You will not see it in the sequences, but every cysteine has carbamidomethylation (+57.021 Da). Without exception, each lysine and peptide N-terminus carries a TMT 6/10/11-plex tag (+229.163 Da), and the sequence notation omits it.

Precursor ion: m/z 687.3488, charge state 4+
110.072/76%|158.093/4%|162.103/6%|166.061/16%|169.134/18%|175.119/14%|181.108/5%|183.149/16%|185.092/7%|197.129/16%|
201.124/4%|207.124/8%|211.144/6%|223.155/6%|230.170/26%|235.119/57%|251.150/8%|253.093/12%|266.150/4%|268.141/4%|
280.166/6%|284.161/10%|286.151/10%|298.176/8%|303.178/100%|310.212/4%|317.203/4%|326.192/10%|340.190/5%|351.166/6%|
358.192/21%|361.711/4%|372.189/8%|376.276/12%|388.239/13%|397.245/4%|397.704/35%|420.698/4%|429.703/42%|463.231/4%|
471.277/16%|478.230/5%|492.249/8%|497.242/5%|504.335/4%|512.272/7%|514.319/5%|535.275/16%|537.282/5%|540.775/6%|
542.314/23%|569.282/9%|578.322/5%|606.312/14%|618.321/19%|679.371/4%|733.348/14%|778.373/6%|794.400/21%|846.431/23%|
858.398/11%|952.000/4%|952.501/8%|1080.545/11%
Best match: SAM[+15.9949]AHDPISPVLSDPHLDTVDQR
How sure: firm, 99%
PTMs: oxidation on M3; Molecular formula: C114[13C]4H189N32[15N]O40S; Calculated monoisotopic mass: 2745.3595 Da; Error: +2.4 ppm; Bonds covered: 14 of 22; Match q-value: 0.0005; Source protein: Glycosaminoglycan xylosylkinase (Fam20b, Q8VCS3); Precursor neutral mass: 2745.366 Da; Order not fixed by the main ion series: I8-D14, T19-D21
Peaks accounted for:
y1: 175.119
y2: 303.178
y5: 618.321
y6: 733.348
y7: 846.431
y8++: 492.249
y9: 1080.545
y9++: 540.775
b1: 317.203
b2: 388.239
b3: 535.275
b4: 606.312
b5++: 372.189
b6: 858.398
b6++: 429.703
b7++: 478.230
y1-NH3: 158.093
y2-NH3: 286.151
b3-CH4SO: 471.277
b4-CH4SO: 542.314
b5-CH4SO: 679.371
b6-CH4SO: 794.400
b6-H2O++: 420.698
b9-H2O++: 569.282
PV-CO internal: 169.134
PI-CO internal: 183.149
SP internal: 185.092
PV internal: 197.129
IS internal: 201.124
PH-CO internal: 207.124
PI internal: 211.144
HL-CO internal: 223.155
PH internal: 235.119
HL internal: 251.150
HD internal: 253.093
SPV-H2O internal: 266.150
PIS-H2O internal: 280.166
SPV internal: 284.161
PIS internal: 298.176
PVL internal: 310.212
ISPV internal: 397.245
HDPI internal: 463.231
PVLSD internal: 512.272
imm H: 110.072
whole tag: 230.170

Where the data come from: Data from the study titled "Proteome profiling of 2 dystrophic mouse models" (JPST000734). The sample originates from Mus musculus. Sample details: strain: C57BL/6 background; material: tibialis anterior muscle; health: mixed: healthy and Duchenne muscular dystrophy models; multiplexed genotypes: wild type, mdx, mdx52 (3 mice each); fraction: IEF fraction 45. For digestion, trypsin was used. Run on Q Exactive, fragmented with HCD.